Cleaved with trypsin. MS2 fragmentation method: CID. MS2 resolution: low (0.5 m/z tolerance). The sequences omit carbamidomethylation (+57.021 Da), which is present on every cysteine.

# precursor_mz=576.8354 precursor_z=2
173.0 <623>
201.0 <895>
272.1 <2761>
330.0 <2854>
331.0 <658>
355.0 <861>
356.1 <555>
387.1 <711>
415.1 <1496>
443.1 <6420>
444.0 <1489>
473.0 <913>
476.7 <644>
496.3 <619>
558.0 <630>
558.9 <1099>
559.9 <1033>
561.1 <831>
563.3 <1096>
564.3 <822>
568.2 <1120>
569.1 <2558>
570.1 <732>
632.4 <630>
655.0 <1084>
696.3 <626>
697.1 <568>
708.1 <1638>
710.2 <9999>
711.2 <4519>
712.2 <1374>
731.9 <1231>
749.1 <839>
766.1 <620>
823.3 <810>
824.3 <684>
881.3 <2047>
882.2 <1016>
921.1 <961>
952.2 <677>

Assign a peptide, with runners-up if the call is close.
SLEIPILDPR
Conf.: secure, 98%
Runners-up: none

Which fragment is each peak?
- y2, 272.1
- y3, 387.1
- y6, 710.2
- y7, 823.3
- y8++, 476.7
- b2, 201.0
- b3, 330.0
- b4, 443.1
- b8, 881.3
- a2, 173.0
- a4, 415.1
- b4 M+1, 444.0
- y6 M+1, 711.2
- b8 M+1, 882.2

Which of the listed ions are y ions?
y2, y3, y6, y7 and y8.

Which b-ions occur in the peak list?
b2, b3, b4 and b8.